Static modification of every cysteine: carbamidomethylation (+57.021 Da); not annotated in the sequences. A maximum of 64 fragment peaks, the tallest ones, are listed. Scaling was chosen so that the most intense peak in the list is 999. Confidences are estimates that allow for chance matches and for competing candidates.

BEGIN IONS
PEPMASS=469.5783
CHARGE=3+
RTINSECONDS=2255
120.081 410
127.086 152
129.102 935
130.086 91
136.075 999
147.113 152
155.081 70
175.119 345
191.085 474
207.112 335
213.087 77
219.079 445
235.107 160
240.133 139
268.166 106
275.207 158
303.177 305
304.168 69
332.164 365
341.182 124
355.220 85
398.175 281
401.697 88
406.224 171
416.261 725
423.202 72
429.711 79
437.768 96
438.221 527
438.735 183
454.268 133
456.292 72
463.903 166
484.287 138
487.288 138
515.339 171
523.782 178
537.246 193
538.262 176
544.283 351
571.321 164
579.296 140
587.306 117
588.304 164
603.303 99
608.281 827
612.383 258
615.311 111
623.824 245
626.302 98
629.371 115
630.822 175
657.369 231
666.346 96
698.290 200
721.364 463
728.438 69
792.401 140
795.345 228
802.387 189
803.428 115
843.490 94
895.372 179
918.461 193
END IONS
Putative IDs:
#1 VREVKPCSFER [almost certain, 99%]
Modifications: only the fixed ones
Monoisotopic mass: 1405.7136 Da
Backbone bonds with an ion: 5 of 10
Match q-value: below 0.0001
Measured neutral mass: 1405.713 Da
Residues the ladder does not order: V1-V4, S8-E10
Annotation: b_2-NH3++ (120.081), y_1 (175.119), y_6++ (398.175), b_5 (612.383), y_6 (795.345), y_5 (698.290), y_4 (538.262), precursor-NH3+++ (463.903), b_4 (484.287), b_6++ (355.220), a_4 (456.292)
Another precursor seems to contribute: M[Oxidation]AIANTM[Oxidation]R/2 at m/z 470.22, with b_2 (219.079), b_3 (332.164), y_3 (423.202), y_4 (537.246), y_5 (608.281), y_6 (721.364), y_7 (792.401)

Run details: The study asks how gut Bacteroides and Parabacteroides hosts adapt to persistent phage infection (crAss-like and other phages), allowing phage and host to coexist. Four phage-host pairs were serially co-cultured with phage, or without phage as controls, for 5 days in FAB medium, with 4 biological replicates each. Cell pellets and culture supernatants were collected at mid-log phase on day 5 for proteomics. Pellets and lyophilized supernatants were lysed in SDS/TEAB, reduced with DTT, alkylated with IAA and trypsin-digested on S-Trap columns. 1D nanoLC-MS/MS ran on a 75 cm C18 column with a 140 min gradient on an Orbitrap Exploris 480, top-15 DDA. Protein digestion was performed with trypsin. Spectra from Orbitrap Exploris 480, fragmentation method HCD.